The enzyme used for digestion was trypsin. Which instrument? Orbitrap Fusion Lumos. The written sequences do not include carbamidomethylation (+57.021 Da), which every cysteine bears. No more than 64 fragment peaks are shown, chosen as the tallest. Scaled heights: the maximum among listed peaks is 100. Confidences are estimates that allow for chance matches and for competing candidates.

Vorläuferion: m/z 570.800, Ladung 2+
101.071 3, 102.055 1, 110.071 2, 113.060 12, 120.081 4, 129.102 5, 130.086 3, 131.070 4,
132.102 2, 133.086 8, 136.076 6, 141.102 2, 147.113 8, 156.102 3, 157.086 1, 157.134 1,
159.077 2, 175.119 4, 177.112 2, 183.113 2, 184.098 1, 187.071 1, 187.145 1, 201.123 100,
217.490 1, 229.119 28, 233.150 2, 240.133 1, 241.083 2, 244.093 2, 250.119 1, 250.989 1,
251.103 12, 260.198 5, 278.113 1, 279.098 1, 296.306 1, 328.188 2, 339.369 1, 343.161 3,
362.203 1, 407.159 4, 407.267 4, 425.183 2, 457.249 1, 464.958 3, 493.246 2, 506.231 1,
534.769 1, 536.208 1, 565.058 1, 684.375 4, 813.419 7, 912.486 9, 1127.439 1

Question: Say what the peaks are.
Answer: 147.113 (y1 +K); 260.198 (y2 +L); 407.267 (y3 +F); 684.375 (y5 +NY); 813.419 (y6 +E); 912.486 (y7 +V); 229.119 (b2 +DI); 328.188 (b3 +V); 129.102 (y1-H2O); 130.086 (y1-NH3); 201.123 (a2); 244.093 (internal EN); 250.119 (internal NY-CO); 278.113 (internal NY); 343.161 (internal VEN); 407.159 (internal ENY); 425.183 (internal NYF); 102.055 (immonium E); 120.081 (immonium F); 136.076 (immonium Y)

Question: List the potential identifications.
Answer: DIVENYFLK (confidence 99%)